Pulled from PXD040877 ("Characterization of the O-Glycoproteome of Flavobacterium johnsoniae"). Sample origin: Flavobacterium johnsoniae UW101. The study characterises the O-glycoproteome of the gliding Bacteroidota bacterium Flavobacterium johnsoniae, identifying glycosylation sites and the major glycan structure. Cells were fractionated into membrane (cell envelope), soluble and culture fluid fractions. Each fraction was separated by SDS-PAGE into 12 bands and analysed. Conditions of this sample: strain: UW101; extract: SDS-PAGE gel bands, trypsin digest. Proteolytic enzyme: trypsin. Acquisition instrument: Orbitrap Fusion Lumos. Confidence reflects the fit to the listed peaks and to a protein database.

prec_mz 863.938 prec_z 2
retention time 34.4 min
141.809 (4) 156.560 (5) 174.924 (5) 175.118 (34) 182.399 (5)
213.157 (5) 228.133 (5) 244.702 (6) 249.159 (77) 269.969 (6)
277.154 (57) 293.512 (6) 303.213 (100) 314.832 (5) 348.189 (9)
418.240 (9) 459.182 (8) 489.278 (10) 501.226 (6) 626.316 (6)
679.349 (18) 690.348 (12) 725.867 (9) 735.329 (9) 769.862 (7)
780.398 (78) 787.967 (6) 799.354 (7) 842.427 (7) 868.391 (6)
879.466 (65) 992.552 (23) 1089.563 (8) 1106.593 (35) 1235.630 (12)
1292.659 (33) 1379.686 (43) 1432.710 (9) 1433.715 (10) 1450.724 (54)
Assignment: IYASGENLVTW[Trp->Kynurenin]ADKR
Est. probability: 90%
Elemental formula: C76H119N21O25
Calculated mass: 1725.8686 Da
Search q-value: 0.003
Protein: SusC-like TonB-dependent receptor (Fjoh_4814, A5FAF5)
Species: Flavobacterium johnsoniae
Neutral mass: 1725.861 Da
Fragment annotation: 175.12 y1, 213.16 internal-LV, 228.13 internal-NL, 249.16 a2, 277.15 b2, 303.21 y2, 348.19 b3, 418.24 y3, 489.28 y4, 679.35 y5, 690.35 y12++, 725.87 y13++, 735.33 b7, 780.40 y6, 879.47 y7, 992.55 y8, 1089.56 y9-NH3, 1106.59 y9, 1235.63 y10, 1292.66 y11, 1379.69 y12, 1432.71 y13-H2O, 1433.72 y13-H2O iso1, 1450.72 y13